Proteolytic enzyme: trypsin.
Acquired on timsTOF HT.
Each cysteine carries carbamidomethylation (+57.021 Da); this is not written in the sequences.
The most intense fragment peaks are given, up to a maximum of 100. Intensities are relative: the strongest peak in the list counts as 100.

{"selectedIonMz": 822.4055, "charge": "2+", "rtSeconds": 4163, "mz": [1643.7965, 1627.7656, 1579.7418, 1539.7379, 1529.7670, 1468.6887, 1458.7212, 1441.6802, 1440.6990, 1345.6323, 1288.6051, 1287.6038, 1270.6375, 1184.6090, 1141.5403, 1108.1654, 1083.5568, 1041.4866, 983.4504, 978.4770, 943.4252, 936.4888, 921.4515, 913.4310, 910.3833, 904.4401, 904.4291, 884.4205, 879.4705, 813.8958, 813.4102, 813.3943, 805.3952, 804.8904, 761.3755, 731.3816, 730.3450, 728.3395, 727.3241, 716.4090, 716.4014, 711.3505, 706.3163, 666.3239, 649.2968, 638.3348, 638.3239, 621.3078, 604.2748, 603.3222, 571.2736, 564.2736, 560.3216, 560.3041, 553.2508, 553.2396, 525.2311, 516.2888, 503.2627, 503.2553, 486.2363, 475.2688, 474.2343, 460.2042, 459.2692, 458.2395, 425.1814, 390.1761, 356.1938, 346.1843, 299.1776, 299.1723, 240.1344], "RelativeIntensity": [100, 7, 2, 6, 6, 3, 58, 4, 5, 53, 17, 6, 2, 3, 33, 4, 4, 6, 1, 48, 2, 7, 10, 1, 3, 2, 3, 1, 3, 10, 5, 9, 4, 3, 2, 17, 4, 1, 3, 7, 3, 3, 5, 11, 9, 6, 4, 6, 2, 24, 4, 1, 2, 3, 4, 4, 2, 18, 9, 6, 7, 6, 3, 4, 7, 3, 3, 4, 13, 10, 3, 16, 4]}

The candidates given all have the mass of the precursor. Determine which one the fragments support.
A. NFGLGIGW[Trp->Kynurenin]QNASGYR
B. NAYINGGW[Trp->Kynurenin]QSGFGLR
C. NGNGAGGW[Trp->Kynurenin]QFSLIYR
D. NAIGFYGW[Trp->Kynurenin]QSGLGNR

D. The matched b and y ions number 1 for A, 2 for B, 1 for C and 19 for D.

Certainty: highly likely
Labelled peaks:
1643.7965: p
1458.7212: y13
1345.6323: y12
978.4770: y9
1141.5403: y10
603.3222: y6
516.2888: y5
731.3816: y7
1288.6051: y11
299.1723: b3
356.1938: b4
666.3239: b6
921.4515: y8
346.1843: y3
813.8958: p-NH3(2+)
813.3943: p-H2O(2+)
503.2627: b5
649.2968: b6-NH3
486.2363: b5-NH3
459.2692: y4
475.2688: a5
638.3348: a6
1529.7670: y14
1041.4866: b9
706.3163: b7-NH3
1440.6990: y13-H2O
1441.6802: y13-NH3
571.2736: y10(2+)
904.4291: y8-NH3
425.1814: int GFYG
913.4310: b8